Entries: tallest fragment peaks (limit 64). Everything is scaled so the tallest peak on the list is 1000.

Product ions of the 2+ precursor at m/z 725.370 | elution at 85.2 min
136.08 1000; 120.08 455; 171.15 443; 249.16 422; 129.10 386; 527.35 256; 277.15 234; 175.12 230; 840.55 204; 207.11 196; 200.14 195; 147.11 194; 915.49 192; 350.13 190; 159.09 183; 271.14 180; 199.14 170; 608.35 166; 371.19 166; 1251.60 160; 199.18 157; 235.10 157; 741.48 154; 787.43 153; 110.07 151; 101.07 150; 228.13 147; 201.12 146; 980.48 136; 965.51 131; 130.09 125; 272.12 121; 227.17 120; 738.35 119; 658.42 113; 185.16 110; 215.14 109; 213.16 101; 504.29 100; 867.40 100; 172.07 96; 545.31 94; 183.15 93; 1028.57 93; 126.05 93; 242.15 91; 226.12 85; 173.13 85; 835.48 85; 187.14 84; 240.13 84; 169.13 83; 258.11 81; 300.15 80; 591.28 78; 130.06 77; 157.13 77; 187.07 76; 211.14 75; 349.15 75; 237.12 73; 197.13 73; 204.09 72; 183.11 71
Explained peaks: y1 +K = 147.11, y5 = 591.28, y6 +F = 738.35, y7 +E = 867.40, y8 +L = 980.48, y11 +GDV = 1251.60, b2 +VV = 199.14, b4 +GD = 371.19, y1-18 = 129.10, y1-17 = 130.09, a2 = 171.15, int VGD = 272.12, imm F = 120.08, imm W = 159.09
Call: VVGDVLEFGNSWK
Posterior probability: 99%
Competing matches: n/a
Mods: none | Bonds covered: 7 of 12 | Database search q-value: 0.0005 | Species: Homo sapiens | Observed mass: 1448.725 Da | Termini: one end was not made by the enzyme

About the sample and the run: The study's record names Mycobacterium tuberculosis and Homo sapiens. Conditions of this sample: extract: FASP tryptic digest. Protease for the digest: trypsin. Instrument: Q Exactive (fragmentation by HCD).